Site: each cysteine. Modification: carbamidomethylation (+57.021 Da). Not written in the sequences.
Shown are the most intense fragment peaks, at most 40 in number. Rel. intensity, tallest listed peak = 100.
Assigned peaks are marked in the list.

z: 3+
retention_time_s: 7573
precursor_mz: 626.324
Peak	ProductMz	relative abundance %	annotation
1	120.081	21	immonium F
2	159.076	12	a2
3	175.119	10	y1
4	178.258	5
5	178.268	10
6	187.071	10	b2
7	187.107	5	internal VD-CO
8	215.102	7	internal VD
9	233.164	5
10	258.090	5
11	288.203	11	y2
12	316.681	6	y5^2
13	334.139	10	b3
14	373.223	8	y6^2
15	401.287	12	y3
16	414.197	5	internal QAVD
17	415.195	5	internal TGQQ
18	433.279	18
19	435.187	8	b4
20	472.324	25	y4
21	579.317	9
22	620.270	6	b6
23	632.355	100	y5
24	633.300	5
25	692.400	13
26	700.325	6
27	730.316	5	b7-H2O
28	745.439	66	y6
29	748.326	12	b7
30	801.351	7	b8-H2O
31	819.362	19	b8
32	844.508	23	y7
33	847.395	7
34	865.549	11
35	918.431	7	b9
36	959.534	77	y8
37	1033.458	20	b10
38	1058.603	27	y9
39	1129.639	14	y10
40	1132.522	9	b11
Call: DAFTGQQAVDVICAIIR - 99%
Modifications: only the fixed ones
Monoisotopic mass: 1875.9513 Da
Bond coverage: 14 of 16
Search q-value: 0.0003
Organism: Saccharomyces cerevisiae
Observed mass: 1875.950 Da
Order taken from the database: D1-A2, G5-Q6

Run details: The sample is from Saccharomyces cerevisiae. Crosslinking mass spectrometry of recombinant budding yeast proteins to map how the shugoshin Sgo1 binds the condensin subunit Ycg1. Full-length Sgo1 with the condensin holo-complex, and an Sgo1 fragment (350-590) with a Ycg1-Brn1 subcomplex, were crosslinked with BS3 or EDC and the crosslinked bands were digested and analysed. Sample details: material: recombinant full-length Sgo1 with condensin holo-complex; treatment: BS3 crosslinking; extract: gel band, GluC then trypsin digest. The protein sample was treated with trypsin for digestion. For these measurements the instrument was Orbitrap Fusion Lumos.